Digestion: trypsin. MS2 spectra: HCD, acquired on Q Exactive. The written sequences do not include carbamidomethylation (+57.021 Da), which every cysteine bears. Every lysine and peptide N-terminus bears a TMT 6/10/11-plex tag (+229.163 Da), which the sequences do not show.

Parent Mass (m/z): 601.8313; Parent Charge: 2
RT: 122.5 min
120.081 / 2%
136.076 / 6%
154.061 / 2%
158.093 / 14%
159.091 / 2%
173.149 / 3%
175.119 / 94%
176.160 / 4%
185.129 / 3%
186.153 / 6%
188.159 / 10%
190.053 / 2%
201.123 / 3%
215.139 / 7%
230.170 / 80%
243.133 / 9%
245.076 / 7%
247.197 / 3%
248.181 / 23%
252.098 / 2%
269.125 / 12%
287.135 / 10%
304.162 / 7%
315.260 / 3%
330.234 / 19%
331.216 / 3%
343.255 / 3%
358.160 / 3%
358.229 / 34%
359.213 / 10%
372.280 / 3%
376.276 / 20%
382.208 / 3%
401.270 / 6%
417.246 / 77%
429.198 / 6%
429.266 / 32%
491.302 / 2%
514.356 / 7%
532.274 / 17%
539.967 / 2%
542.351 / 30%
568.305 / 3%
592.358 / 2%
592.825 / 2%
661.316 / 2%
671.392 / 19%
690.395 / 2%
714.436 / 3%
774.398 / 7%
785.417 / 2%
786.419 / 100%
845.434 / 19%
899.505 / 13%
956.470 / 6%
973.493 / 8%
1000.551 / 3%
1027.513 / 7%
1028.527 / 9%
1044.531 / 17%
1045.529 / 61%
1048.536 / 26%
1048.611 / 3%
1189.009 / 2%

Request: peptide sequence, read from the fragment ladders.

The precursor at m/z 601.8313 with charge 2+ has a neutral mass of 1201.648 Da.

y series, reading in from the C-terminus, initial value water plus a proton (19.018):
y1 175.119: +156.101 = R
y2 304.162: +129.043 = E
y3 417.246: +113.084 = L/I
y4 532.274: +115.028 = D
y5 661.316: +129.042 = E
y6 774.398: +113.082 = L/I
y7 845.434: +71.036 = A
Delta mass, final y ion to intact peptide (MH+): 357.22 = Q with the terminal +229.16

b series, N-terminal residue first, counted from a proton (1.007):
b1 358.229: +357.222 = Q with the terminal +229.16
b2 429.266: +71.037 = A
b3 542.351: +113.085 = L/I
b4 671.392: +129.041 = E
b5 786.419: +115.027 = D
b6 899.505: +113.086 = L/I
Difference between MH+ less water and the last b ion: 285.14 = perhaps E + R, or V + W (order unknown)

Peptide: QALEDLER | calculated mass: 1201.651 Da. The masses do not tell L from I, so that choice is not read from the ladders.

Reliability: 0.99
Fragment annotation: 175.119 y1, 304.162 y2, 417.246 y3, 532.274 y4, 661.316 y5, 774.398 y6, 845.434 y7, 358.229 b1, 429.266 b2, 542.351 b3, 671.392 b4, 786.419 b5, 899.505 b6, 158.093 y1-NH3, 287.135 y2-NH3, 330.234 a1, 401.270 a2, 514.356 a3, 592.825 parent-H2O^2, 185.129 internal AL, 215.139 internal LE-CO, 243.133 internal LE, 245.076 internal ED, 358.160 internal LED, 429.198 internal ALED, 230.170 tag ion